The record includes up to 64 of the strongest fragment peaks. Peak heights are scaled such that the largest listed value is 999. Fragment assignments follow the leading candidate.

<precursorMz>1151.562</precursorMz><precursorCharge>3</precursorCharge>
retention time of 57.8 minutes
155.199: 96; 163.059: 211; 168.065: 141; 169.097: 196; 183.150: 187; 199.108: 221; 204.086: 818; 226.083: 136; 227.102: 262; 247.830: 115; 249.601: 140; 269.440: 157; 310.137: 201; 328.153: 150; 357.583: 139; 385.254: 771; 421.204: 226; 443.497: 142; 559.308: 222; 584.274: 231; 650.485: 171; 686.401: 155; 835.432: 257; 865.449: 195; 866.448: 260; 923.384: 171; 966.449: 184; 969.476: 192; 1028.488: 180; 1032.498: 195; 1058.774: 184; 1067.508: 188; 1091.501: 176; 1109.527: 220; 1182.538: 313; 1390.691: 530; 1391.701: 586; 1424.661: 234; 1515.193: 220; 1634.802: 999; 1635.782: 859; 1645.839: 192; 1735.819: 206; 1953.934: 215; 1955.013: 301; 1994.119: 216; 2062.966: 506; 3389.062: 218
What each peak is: y(3) +PLR 385.254, y(7) 835.432, y(9) +TM 1067.508, y(10) +D 1182.538, y(12) +NQ 1424.661, y(14) +PL 1634.802, y(15) +T 1735.819, y(18) +PET 2062.966, b(2) +AP 169.097, b(8) 865.449, b(13) 1390.691, int(PPPE) 421.204, b(13) isotope 1391.701
Sequences that fit:
#1 APLPPPEYPNQSVPETTPLNQDTMGEYTPLR (90%)
Chemical formula: C153H234N38O51S; Matched intensity: 40%; Backbone bonds with an ion: 10 of 30; Source protein: Dystroglycan 1 (DAG1, Q14118); Observed mass: 3451.664 Da; Residues whose order the peaks leave open: A1-P2, L3-Y8, P9-V13, P14-T16, P18-L19, N20-Q21, T23-M24, G25-T28, P29-R31

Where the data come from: In terms of species, the sample is from Homo sapiens. HEK-293 cell proteins digested for shotgun proteomics, peptides fractionated, analysed by LC-MS/MS on a Q Exactive at high resolution. Digestion enzyme: trypsin. Fragmentation used: HCD.